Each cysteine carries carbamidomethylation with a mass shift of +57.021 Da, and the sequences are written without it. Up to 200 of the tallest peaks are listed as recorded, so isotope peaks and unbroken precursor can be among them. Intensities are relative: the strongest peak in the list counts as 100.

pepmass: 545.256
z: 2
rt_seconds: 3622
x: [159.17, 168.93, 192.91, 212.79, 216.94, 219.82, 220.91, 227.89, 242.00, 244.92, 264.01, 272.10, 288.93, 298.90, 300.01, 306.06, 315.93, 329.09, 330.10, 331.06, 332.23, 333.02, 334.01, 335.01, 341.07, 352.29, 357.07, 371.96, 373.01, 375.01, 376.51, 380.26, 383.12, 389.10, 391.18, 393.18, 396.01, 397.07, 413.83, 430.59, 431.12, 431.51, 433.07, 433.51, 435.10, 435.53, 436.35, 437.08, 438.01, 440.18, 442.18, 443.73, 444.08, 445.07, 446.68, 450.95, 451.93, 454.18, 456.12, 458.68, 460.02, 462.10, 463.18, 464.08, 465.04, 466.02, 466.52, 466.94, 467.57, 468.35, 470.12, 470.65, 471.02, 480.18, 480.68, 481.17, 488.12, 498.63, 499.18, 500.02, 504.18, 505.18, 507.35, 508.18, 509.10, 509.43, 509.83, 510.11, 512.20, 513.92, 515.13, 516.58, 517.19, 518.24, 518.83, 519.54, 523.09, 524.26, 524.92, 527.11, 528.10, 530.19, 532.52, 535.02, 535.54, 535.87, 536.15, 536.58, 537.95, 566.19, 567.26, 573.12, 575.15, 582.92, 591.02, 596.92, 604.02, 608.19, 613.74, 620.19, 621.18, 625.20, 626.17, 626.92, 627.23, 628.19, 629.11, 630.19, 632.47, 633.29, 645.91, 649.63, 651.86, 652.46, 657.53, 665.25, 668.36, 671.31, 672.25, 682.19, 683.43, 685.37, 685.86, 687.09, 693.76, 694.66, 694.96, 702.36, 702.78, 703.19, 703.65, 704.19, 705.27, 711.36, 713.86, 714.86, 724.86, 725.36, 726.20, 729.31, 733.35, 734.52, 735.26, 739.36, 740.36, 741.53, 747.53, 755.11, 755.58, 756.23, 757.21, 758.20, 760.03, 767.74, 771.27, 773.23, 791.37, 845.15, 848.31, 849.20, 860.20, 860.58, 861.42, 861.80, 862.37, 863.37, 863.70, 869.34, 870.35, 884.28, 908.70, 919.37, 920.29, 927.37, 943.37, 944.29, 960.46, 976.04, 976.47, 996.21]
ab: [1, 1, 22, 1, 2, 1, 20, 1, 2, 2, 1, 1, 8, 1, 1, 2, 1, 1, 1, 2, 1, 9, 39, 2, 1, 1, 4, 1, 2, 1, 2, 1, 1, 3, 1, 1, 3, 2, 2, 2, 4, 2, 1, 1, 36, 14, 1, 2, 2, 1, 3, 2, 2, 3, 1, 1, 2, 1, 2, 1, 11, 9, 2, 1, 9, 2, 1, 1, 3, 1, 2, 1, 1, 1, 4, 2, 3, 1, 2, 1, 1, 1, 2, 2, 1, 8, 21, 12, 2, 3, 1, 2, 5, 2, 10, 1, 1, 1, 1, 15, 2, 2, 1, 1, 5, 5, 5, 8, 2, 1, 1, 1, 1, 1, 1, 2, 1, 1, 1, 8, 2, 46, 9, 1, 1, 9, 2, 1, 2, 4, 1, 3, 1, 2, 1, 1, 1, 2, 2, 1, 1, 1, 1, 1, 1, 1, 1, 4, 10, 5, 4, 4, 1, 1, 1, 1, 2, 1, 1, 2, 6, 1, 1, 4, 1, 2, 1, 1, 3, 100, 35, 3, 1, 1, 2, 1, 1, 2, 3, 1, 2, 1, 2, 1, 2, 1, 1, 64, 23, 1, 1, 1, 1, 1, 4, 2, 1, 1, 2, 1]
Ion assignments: 333.02 y(2), 462.10 y(3), 625.20 y(4), 756.23 y(5), 869.34 y(6), 435.10 y(6)++, 220.91 b(2), 334.01 b(3), 465.04 b(4), 628.19 b(5), 943.37 b(7), 445.07 y(3)-NH3, 192.91 a(2), 536.15 precursor-H2O++, 463.18 y(3) 13C, 466.02 b(4) 13C, 626.17 y(4) 13C, 629.11 b(5) 13C, 870.35 y(6) 13C, 944.29 b(7) 13C
Sequences that fit:
1. GYIMYEWK (confidence 0.99)
Modified residues: none
Calculated mass: 1088.5001 Da
Bond coverage: 6 of 7
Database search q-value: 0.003

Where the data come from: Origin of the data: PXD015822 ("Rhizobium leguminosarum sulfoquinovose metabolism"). The analysed material came from Rhizobium cf. leguminosarum. Sample details: material: whole cell lysate; treatment: sulfoquinovose. The protein sample was treated with trypsin for digestion. Instrument = LTQ Orbitrap Elite; fragmentation = CID. MS2 resolution: low (0.5 m/z tolerance).